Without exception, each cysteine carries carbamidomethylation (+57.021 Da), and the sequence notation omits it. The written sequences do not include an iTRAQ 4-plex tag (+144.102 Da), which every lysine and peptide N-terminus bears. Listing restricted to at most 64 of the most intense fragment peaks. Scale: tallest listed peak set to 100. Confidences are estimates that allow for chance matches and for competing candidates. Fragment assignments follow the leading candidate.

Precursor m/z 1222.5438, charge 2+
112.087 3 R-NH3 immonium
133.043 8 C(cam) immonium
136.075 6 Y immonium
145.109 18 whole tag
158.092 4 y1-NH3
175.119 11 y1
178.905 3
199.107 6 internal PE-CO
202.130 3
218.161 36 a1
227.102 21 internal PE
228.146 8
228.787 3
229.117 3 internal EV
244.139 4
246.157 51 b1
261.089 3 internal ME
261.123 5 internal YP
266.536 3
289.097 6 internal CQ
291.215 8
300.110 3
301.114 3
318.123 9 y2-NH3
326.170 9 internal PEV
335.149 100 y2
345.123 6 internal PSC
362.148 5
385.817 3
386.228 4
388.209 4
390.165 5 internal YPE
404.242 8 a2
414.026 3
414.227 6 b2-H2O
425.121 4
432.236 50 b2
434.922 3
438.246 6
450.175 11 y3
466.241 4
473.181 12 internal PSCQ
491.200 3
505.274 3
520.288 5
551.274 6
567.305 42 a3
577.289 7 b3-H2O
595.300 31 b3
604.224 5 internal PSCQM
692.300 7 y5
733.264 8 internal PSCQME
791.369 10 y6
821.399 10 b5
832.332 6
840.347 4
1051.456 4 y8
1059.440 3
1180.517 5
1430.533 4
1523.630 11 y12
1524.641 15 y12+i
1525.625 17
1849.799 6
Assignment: TWYPEVPSCQMEVLEDCR picked at isotope +1 - 85%; none of these - 15%
Modifications: only the fixed ones; Calculated monoisotopic mass: 2442.0776 Da; Matched intensity: 80%; Bonds covered: 11 of 17; Protein: Zona pellucida sperm-binding protein 3 receptor (Zp3r, Q60736); Location: 501-518; Taxon: Mus musculus; Precursor neutral mass: 2443.073 Da (M+1 peak)

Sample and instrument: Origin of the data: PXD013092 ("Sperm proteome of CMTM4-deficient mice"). Taxon: Mus musculus. Conditions of this sample: material: sperm; itraq mix: Cmtm4 knockout and wild type. The enzyme used for digestion was trypsin. Mass spectrometer used: Q Exactive.